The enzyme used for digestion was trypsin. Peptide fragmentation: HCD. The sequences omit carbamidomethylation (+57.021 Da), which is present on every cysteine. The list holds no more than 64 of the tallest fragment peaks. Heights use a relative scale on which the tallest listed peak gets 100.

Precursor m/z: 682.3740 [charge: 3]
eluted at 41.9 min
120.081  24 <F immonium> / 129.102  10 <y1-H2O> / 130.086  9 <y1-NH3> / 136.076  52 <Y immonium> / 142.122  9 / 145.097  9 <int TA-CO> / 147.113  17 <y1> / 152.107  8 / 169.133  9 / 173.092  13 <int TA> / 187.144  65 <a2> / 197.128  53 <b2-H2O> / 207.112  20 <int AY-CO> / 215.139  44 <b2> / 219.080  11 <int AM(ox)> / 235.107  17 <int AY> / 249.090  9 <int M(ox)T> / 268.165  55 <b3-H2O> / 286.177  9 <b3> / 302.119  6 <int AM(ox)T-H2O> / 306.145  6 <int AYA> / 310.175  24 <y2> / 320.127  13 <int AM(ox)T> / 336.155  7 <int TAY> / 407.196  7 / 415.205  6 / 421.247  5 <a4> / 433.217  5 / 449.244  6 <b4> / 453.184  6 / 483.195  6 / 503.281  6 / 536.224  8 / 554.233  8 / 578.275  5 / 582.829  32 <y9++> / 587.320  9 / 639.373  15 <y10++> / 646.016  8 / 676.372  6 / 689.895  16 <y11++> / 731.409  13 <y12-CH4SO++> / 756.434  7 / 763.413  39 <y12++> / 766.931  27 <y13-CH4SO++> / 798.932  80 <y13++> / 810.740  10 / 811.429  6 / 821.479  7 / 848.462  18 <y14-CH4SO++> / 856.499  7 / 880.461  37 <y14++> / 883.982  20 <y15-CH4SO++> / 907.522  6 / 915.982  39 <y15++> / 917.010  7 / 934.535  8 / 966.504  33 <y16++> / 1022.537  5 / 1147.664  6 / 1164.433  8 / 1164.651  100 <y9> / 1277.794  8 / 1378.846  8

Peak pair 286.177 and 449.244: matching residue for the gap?
The residue mass of tyrosine (Y) is 163.063, which matches the gap of 163.067.

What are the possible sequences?
- LTAYAM(ox)TIPFVRQQVYK (confidence 90%)

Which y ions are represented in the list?
y1, y2, y9, y10, y11, y12, y13, y14, y15 and y16.

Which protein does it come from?
Trifunctional enzyme subunit alpha, mitochondrial (HADHA, P40939), residues 268 to 284.